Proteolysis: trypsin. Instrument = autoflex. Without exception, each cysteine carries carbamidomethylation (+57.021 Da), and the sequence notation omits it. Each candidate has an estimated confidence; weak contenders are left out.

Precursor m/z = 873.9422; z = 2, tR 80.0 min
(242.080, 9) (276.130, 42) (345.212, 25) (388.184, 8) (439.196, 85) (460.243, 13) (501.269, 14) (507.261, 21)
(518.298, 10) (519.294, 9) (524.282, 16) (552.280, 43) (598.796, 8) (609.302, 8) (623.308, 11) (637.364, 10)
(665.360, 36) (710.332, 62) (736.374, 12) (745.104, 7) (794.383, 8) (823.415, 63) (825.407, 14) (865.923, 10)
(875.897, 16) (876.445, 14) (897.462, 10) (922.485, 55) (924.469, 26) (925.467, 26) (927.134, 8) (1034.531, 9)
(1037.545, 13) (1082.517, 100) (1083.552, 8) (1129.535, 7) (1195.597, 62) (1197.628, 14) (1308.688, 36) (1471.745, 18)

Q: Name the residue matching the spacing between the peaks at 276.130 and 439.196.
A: The gap equals 163.066 and corresponds to tyrosine (Y), which has a residue mass of 163.063.

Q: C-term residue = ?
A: That is lysine (K).

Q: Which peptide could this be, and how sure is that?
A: FQYLLCVLSYDPTK (near certain)

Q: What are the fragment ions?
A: 276.13 b2 | 345.21 y3 | 439.20 b3 | 460.24 y4 | 518.30 int QYLL | 524.28 a4 | 552.28 b4 | 623.31 y5 | 637.36 a5 | 665.36 b5 | 710.33 y6 | 736.37 y12 2+ | 823.42 y7 | 922.49 y8 | 924.47 b7 | 925.47 b7 iso1 | 1037.55 b8 | 1082.52 y9 | 1195.60 y10 | 1308.69 y11 | 1471.75 y12

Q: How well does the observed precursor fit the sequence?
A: Using the theoretical m/z of 873.9422, one obtains an error of 0.0 ppm.

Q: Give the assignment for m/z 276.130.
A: m/z 276.130 corresponds to b2, i.e. the first 2 residues (FQ), charge 1+.